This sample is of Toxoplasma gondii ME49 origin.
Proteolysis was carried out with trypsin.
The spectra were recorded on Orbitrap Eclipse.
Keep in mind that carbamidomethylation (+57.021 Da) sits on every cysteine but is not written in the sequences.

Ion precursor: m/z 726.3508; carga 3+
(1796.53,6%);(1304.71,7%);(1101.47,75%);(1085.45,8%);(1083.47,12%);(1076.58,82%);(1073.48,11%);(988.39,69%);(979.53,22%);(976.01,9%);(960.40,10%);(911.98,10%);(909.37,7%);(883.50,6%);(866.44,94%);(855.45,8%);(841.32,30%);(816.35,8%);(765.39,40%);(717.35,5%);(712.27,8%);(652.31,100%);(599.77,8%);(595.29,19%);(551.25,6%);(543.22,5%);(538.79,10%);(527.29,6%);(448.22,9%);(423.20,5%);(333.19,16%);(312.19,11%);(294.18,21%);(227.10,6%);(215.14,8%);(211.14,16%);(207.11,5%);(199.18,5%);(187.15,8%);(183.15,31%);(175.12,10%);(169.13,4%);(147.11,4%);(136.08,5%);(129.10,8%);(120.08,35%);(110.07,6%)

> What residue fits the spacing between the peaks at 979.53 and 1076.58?
The difference is 97.05, which corresponds to proline (P), residue mass 97.05.

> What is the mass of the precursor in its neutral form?
2176.031 Da, i.e. (m/z − 1.00728) × 3.

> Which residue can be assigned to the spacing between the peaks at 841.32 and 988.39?
They sit 147.07 apart, and that matches phenylalanine (F) (residue mass 147.07).

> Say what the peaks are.
y1 +R (175.12), y3 +SA (333.19), y4 +D (448.22), y5 +F (595.29), y6 +G (652.31), y7 +L (765.39), y8 +T (866.44), y9 +I (979.53), y10 +P (1076.58), y10++ (538.79), b4 (423.20), b7 +CEE (841.32), b8 +F (988.39), b9 +L (1101.47), b10++ +P (599.77), b9-H2O (1083.47), a8 (960.40), a9 (1073.48), internal LP-CO (183.15), internal IT-CO (187.15), internal LP (211.14), internal IT (215.14), internal PIT-H2O (294.18), internal PIT (312.19), immonium H (110.07), immonium F (120.08)

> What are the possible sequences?
GDLHCEEFLPITLGFDSAR (confidence 0.99)

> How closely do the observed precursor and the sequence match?
The expected m/z is 726.3492, making the error +2.1 ppm.

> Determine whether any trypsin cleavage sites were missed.
Zero missed sites.

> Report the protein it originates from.
Phosphofructokinase domain-containing protein (TGME49_281400, S8F3K1), residues 937 to 955.

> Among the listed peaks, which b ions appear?
b4, b7, b8, b9 and b10.